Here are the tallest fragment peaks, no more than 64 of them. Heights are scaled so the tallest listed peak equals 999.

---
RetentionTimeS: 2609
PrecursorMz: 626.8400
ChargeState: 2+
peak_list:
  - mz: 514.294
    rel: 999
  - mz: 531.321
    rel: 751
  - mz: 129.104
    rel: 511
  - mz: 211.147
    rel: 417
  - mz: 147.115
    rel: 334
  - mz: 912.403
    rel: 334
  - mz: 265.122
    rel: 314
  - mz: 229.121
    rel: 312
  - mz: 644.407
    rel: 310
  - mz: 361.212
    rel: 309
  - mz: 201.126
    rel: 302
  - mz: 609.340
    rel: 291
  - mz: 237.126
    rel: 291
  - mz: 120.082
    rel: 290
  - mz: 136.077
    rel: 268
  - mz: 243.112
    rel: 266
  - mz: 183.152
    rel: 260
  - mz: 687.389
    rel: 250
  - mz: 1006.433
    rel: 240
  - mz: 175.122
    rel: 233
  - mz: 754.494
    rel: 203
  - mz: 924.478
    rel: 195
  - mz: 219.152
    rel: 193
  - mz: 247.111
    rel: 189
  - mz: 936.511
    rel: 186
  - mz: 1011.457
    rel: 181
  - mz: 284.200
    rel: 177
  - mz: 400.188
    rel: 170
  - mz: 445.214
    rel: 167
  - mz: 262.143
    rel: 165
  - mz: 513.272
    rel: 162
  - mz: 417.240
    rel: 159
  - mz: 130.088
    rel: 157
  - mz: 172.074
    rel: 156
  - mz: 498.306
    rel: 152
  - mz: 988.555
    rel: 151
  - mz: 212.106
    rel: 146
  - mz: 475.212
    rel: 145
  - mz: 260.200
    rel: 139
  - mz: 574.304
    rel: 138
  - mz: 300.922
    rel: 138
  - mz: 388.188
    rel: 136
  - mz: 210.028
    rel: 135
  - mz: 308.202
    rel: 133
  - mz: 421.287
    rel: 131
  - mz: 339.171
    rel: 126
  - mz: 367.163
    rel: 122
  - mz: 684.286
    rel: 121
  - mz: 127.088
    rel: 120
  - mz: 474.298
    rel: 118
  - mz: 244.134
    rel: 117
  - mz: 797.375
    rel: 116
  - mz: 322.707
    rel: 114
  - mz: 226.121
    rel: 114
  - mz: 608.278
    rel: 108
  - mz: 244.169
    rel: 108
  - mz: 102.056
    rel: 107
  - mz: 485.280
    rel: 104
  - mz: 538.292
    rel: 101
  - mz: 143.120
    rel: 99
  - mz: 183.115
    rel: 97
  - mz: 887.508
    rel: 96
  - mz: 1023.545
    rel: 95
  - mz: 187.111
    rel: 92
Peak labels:
136.077 Imm-Y
175.122 y1
237.126 a2
247.111 b2-H2O
265.122 b2
574.304 y6
687.389 y7
887.508 y9
988.555 y10
Candidate: TYTTVLADAAAR
Assignment confidence: medium, 80%
Other contenders: other [very low, 20%]

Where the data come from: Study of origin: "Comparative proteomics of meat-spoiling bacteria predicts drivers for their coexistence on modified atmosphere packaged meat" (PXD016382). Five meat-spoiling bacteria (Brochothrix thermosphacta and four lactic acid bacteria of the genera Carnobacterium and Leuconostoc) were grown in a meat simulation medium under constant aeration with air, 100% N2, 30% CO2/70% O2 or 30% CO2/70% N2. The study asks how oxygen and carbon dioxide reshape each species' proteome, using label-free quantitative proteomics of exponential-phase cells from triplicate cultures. The sample: material: bacterial cells; medium: meat simulation medium; time: exponential growth phase. Peptides were generated by digestion with trypsin. The spectra come from Q Exactive HF-X, and fragmentation was by HCD.